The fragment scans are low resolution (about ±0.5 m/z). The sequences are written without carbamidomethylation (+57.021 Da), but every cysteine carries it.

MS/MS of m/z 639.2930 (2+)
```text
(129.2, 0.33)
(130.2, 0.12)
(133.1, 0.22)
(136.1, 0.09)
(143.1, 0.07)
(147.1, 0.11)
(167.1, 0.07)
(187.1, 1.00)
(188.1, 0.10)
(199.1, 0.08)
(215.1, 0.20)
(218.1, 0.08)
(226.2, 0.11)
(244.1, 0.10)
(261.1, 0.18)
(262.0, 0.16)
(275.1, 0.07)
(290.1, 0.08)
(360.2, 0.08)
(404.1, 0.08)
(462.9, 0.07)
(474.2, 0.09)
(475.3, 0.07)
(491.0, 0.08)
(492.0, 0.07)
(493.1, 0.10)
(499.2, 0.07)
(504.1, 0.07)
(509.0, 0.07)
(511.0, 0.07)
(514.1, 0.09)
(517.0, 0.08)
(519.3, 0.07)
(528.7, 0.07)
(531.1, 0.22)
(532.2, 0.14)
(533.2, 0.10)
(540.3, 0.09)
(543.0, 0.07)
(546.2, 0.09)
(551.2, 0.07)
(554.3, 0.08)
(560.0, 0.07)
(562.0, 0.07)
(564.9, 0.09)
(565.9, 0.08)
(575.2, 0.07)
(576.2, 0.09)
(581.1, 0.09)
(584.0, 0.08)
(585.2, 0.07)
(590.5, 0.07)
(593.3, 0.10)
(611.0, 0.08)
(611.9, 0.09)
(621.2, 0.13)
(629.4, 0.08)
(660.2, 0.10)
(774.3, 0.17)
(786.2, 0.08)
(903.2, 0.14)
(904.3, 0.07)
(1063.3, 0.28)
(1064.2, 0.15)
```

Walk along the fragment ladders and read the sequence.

Converting the precursor at m/z 639.2930 (2+) to neutral mass gives 1276.571 Da.

y ions, from the C-terminus, starting at water plus a proton (19.018):
y1 147.1: +128.1 = K/Q
y2 261.1: +114.0 = N
y3 360.2: +99.1 = V
y4 474.2: +114.0 = N
y5 531.1: +56.9 = G
y6 660.2: +129.1 = E
y7 774.3: +114.1 = N
y8 903.2: +128.9 = E
y9 1063.3: +160.1 = C(+57.02)
What remains between the final y ion and the whole peptide (MH+)? 214.3 = a gap that fits D + V, or L/I + T (order open)

Beginning at a proton (1.007), read the b ions from the N-terminus:
b2 215.1: +214.1 = a gap that fits D + V, or L/I + T (order open)
b4 504.1: +289.0 = a gap that fits C(+57.02) + E (order open)

Combined: (214.1 Da)CENEGNVN(K/Q). These steps give only the mass of each gap.

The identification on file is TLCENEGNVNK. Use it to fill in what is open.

TL accounts for the 214.1 gap (calc. 214.132).
The peptide's calculated mass is 1276.572 Da.

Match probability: 99%
Marked peaks: 129.2 y1-18; 147.1 y1; 187.1 a2; 215.1 b2; 261.1 y2; 360.2 y3; 474.2 y4; 504.1 b4; 514.1 y5-17; 531.1 y5; 660.2 y6; 774.3 y7; 786.2 b7-18; 903.2 y8; 904.3 y8 iso1; 1063.3 y9; 1064.2 y9 iso1